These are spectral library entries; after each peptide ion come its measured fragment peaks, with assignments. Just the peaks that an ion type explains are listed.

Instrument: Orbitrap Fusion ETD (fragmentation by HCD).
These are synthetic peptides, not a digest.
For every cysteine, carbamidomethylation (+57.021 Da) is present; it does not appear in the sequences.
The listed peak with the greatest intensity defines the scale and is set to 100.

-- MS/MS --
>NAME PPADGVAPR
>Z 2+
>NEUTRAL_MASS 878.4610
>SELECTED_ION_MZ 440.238
| mass/charge | Intensity (%) | annotation |
| ----- | ----- | ----- |
| 141.102 | 16 | int. PA-28 |
| 167.118 | 4 | a2 |
| 169.097 | 15 | int. PA |
| 175.119 | 9 | y1 |
| 195.112 | 5 | b2 |
| 255.145 | 9 | y2-17 |
| 266.148 | 3 | b3 |
| 272.171 | 3 | y2 |
| 284.123 | 10 | int. PAD |
| 326.182 | 2 | y3-17 |
| 341.146 | 4 | int. PADG |
| 343.208 | 10 | y3 |
| 381.176 | 8 | b4 |
| 382.707 | 4 | y8-18^2 |
| 391.711 | 100 | y8^2 |
| 431.236 | 3 | p-18^2 |
| 499.298 | 43 | y5 |
| 608.302 | 5 | b7 |
| 614.325 | 44 | y6 |
| 685.362 | 52 | y7 |
| 782.415 | 94 | y8 |
How sure: confident, 99%